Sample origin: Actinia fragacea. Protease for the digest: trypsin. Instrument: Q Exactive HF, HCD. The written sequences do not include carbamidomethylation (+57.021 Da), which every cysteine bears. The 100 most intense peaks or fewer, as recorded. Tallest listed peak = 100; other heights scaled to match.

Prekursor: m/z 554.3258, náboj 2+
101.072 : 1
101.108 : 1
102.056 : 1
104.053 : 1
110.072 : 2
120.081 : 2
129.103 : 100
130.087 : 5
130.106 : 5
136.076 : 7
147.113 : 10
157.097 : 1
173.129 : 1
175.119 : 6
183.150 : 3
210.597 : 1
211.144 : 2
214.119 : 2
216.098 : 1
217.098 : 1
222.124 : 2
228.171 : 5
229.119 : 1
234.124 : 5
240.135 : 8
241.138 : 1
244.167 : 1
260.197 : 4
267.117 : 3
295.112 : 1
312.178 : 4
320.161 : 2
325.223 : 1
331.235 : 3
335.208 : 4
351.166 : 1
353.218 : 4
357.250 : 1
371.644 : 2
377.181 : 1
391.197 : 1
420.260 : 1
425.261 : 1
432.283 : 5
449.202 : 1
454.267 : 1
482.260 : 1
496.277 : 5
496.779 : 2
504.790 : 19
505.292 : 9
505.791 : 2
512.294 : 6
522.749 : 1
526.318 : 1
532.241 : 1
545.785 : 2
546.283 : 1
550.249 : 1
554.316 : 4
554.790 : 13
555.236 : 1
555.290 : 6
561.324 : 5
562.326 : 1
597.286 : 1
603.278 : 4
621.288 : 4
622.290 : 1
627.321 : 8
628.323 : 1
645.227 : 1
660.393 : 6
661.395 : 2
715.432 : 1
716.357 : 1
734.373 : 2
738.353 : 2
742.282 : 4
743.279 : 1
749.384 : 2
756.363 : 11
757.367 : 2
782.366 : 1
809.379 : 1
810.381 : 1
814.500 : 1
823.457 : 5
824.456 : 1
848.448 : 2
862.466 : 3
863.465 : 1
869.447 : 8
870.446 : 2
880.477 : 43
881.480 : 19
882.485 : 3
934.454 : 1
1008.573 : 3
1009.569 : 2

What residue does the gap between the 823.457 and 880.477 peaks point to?
The observed gap, 57.020, agrees with the residue mass of glycine (G), 57.021.

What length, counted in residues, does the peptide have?
Residue count: 10.

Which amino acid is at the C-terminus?
Lysine, K.

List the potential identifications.
VKGYVETALK (confidence 99%)

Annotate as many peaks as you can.
101.108	K immonium
102.056	E immonium
129.103	y1-H2O
130.087	y1-NH3
130.106	y1-H2O iso1
136.076	Y immonium
147.113	y1
211.144	b2-NH3
228.171	b2
260.197	y2
320.161	int GYV
331.235	y3
432.283	y4
449.202	int GYVE
496.277	y9-NH3^2
496.779	y9-NH3^2 iso1
504.790	y9^2
505.292	y9^2 iso1
505.791	y9^2 iso2
561.324	y5
562.326	y5 iso1
660.393	y6
661.395	y6 iso1
823.457	y7
824.456	y7 iso1
848.448	b8
862.466	y8-H2O
863.465	y8-H2O iso1
880.477	y8
881.480	y8 iso1
882.485	y8 iso2
1008.573	y9
1009.569	y9 iso1